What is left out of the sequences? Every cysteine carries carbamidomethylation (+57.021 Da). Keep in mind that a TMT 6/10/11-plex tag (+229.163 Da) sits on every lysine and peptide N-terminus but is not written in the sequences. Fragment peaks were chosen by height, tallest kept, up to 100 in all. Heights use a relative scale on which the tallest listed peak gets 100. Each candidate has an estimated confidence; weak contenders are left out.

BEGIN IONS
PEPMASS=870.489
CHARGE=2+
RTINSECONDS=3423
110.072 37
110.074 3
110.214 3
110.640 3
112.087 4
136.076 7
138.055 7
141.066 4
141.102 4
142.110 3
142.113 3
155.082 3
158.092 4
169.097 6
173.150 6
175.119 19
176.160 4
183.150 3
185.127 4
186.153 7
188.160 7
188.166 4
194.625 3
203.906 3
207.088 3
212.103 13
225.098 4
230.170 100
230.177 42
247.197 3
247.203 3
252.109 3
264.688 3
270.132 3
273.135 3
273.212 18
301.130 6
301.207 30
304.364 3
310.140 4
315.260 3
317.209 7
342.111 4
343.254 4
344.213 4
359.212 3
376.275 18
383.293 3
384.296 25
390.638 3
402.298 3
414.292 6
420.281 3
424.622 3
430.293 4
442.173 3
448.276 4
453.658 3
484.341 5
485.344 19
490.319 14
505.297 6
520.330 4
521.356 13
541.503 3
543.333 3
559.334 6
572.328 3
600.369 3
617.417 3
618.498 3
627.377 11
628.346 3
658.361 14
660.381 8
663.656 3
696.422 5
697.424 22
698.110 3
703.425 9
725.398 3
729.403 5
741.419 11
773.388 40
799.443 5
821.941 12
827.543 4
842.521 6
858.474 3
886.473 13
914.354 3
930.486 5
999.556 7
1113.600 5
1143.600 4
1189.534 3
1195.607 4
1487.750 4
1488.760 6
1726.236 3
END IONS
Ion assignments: y1 +K 376.275 | y2 +N 490.319 | y3 +H 627.377 | y4 +N 741.419 | b1 +A 301.207 | b2 +L 414.292 | b3 +E 543.333 | b4 +D 658.361 | b5 +D 773.388 | b6 +I 886.473 | b7 +I 999.556 | b8 +N 1113.600 | a1 273.212 | a6 858.474 | imm H 110.072 | tag ion 230.170
Best candidate: ALEDDIINHNK
Reliability: confident, 99%
Mods: only the fixed ones
Calculated monoisotopic mass: 1738.9619 Da
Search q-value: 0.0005
Organism: Homo sapiens
Order taken from the database: none

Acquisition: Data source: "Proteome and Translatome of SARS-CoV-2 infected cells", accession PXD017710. Sample from Homo sapiens. Recorded for this sample: run type: fraction series; material: cells; fraction: 3. Proteins were subjected to digestion with trypsin. Fragmentation by HCD; spectra measured on Q Exactive HF.